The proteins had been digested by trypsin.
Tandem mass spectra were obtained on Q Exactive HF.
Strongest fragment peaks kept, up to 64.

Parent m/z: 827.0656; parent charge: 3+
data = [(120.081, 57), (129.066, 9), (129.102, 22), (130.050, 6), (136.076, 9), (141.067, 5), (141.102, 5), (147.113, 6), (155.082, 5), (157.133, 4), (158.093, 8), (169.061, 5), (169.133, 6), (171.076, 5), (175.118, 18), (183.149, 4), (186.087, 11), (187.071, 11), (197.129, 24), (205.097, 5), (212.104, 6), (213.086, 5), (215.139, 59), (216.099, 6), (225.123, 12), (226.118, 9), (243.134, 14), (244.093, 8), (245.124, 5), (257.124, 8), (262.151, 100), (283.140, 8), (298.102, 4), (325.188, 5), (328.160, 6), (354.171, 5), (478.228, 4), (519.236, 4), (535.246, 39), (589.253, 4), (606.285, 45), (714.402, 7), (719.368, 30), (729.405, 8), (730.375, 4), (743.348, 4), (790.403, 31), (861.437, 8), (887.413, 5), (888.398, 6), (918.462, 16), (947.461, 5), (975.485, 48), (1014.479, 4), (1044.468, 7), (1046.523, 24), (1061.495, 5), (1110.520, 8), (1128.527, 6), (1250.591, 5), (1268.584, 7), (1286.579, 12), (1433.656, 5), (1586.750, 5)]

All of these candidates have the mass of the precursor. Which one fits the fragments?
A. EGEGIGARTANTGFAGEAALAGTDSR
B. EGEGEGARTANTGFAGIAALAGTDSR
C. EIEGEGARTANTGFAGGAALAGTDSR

C = EIEGEGARTANTGFAGGAALAGTDSR. Number of matched b and y ions: 9 for A, 9 for B and 17 for C.

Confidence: 99%
Fragment matches:
120.081,imm. F
129.066,int. GA
158.093,y1-17
169.061,int. EG-18
175.118,y1
186.087,int. AN
187.071,int. EG
205.097,int. GF
215.139,a2
216.099,int. NT
225.123,b2-18
243.134,b2
244.093,int. GEG
245.124,y2-17
257.124,int. AGGA
262.151,y2
354.171,b3-18
478.228,y4
535.246,y5
589.253,y6-17
606.285,y6
719.368,y7
790.403,y8
861.437,y9
918.462,y10
975.485,y11
1014.479,b10
1046.523,y12
1110.520,b11-18
1128.527,b11
1250.591,y14
1268.584,b13-18
1286.579,b13
1433.656,b14